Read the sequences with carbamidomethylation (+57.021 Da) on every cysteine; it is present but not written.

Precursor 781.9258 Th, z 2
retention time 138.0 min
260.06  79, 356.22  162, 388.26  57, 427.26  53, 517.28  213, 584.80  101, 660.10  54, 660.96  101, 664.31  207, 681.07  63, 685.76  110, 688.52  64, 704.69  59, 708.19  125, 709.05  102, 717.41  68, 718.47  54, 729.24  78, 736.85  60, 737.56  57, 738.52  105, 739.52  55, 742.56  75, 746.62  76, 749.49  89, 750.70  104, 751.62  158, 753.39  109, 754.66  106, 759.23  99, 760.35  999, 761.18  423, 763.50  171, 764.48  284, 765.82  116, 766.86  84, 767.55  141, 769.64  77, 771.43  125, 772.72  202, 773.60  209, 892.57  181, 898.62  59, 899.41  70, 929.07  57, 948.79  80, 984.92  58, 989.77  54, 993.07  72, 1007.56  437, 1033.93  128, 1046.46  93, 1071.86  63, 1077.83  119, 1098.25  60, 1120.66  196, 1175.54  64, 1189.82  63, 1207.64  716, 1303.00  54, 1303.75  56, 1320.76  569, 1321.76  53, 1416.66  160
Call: (carb)-AKLSLDDLFEQIK
Match probability: 55%
Other possibilities: AK(carb)LSLDDLFEQIK, 30%
Protein: Translation initiation factor IF-2 (infB, P17889)
Position in protein: 498-510
Species: Bacillus subtilis
Fragment assignments, assuming the first:
* 356.22 = b3
* 388.26 = y3
* 517.28 = y4
* 660.96 = y11^2
* 664.31 = y5
* 760.35 = y6-17
* 761.18 = y6-17 M+1
* 892.57 = y7
* 899.41 = b8
* 1007.56 = y8
* 1046.46 = b9
* 1120.66 = y9
* 1175.54 = b10
* 1207.64 = y10
* 1320.76 = y11
* 1321.76 = y11 M+1
* 1416.66 = b12

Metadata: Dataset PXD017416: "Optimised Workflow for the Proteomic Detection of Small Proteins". organism=Bacillus subtilis subsp. subtilis str. 168. Recorded for this sample: strain: 168 trp+; material: cells; extract: Lys-C digest; method: LTQ Orbitrap Elite, CID. The fragments were produced by CID. Low-resolution MS/MS; allow 0.5 m/z on fragment masses.